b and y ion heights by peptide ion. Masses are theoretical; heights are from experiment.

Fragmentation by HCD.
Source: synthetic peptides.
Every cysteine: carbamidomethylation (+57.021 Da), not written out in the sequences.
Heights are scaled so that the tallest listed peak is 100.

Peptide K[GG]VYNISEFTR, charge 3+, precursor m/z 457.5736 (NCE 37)
866.437(5) "y7"
752.394(7) "y6"
732.404(4) "b5"
639.310(100) "y5"
619.320(26) "b4"
552.278(58) "y4"
505.277(16) "b3"
423.235(58) "y3"
342.214(20) "b2"
276.167(16) "y2"
212.121(2) "y3^2+"
175.119(36) "y1"

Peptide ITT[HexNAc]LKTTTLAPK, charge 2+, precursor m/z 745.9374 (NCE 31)
1276.736(3) "y10"
972.609(12) "y9"
859.525(29) "y8"
731.430(35) "y7"
689.395(3) "y11^2+"
630.382(8) "y6"
486.808(3) "y9^2+"
430.266(4) "y8^2+"
315.203(16) "y3"
244.166(100) "y2"
215.139(15) "b2"
147.113(4) "y1"

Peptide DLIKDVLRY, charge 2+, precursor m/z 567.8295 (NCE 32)
906.541(28) "y7"
793.457(100) "y6"
684.393(3) "b6"
665.362(94) "y5"
585.324(8) "b5"
550.335(33) "y4"
510.316(19) "y8^2+"
477.293(14) "b8^2+"
470.297(1) "b4"
453.774(44) "y7^2+"
451.266(11) "y3"
397.232(46) "y6^2+"
342.202(8) "b3"
338.182(7) "y2"
229.118(70) "b2"
182.081(3) "y1"

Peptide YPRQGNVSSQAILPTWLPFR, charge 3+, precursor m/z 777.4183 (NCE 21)
1414.744(9) "b13"
1301.660(7) "b12"
1213.709(4) "y10"
1188.576(4) "b11"
1142.672(9) "y9"
1029.588(24) "y8"
957.515(2) "y17^2+"
956.507(7) "b17^2+"
916.504(100) "y7"
899.965(2) "b16^2+"
819.451(2) "y6"
815.416(2) "b7"
756.402(2) "b14^2+"
718.404(4) "y5"
707.875(80) "b13^2+"
651.333(62) "b12^2+"
594.791(40) "b11^2+"
559.273(9) "b10^2+"
532.324(4) "y4"
515.298(11) "y8^2+"
458.756(29) "y7^2+"
419.240(11) "y3"

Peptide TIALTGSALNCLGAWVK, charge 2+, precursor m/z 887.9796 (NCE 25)
1560.820(26) "y15"
1489.783(15) "y14"
1376.699(91) "y13"
1275.651(100) "y12"
1218.630(25) "y11"
1131.598(32) "y10"
1060.561(52) "y9"
947.477(45) "y8"
833.434(19) "y7"
828.483(5) "b9"
780.914(21) "y15^2+"
745.395(16) "y14^2+"
688.853(18) "y13^2+"
673.403(8) "y6"
644.361(6) "b7"
560.319(22) "y5"
557.329(5) "b6"
503.298(9) "y4"
500.308(14) "b5"
432.261(25) "y3"
399.260(20) "b4"
286.176(91) "b3"
246.181(11) "y2"
215.139(35) "b2"
147.113(15) "y1"

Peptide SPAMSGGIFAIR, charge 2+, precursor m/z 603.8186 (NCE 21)
1032.518(6) "b11"
1022.545(27) "y10"
951.508(39) "y9"
919.434(3) "b10"
848.397(3) "b9"
820.468(100) "y8"
733.436(50) "y7"
701.329(9) "b8"
676.414(15) "y6"
619.393(5) "y5"
588.245(2) "b7"
560.303(35) "y11^2+"
531.223(6) "b6"
511.776(10) "y10^2+"
506.309(17) "y4"
474.202(23) "b5"
387.170(42) "b4"
359.240(6) "y3"
288.203(5) "y2"
256.129(46) "b3"
185.092(17) "b2"
175.119(8) "y1"

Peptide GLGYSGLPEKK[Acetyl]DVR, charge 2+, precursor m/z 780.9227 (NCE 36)
1390.733(8) "y12"
1333.711(3) "y11"
1287.658(1) "b12"
1170.648(34) "y10"
1083.616(24) "y9"
1026.594(7) "y8"
913.510(100) "y7"
816.457(5) "y6"
687.415(15) "y5"
585.828(2) "y10^2+"
559.320(5) "y4"
535.251(1) "b6"
478.230(2) "b5"
457.259(13) "y7^2+"
389.214(4) "y3"
274.187(62) "y2"
228.134(15) "b3"
175.119(10) "y1"
171.113(14) "b2"

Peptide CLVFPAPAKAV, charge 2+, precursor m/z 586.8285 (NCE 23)
1055.571(3) "b10"
984.534(4) "b9"
899.535(42) "y9"
856.439(7) "b8"
800.466(69) "y8"
688.349(10) "b6"
653.398(100) "y7"
617.312(2) "b5"
556.345(4) "y6"
528.289(18) "b10^2+"
520.259(29) "b4"
492.770(4) "b9^2+"
485.308(21) "y5"
400.737(3) "y8^2+"
373.190(84) "b3"
327.203(4) "y7^2+"
317.218(5) "y3"
274.122(51) "b2"
189.123(5) "y2"
118.086(1) "y1"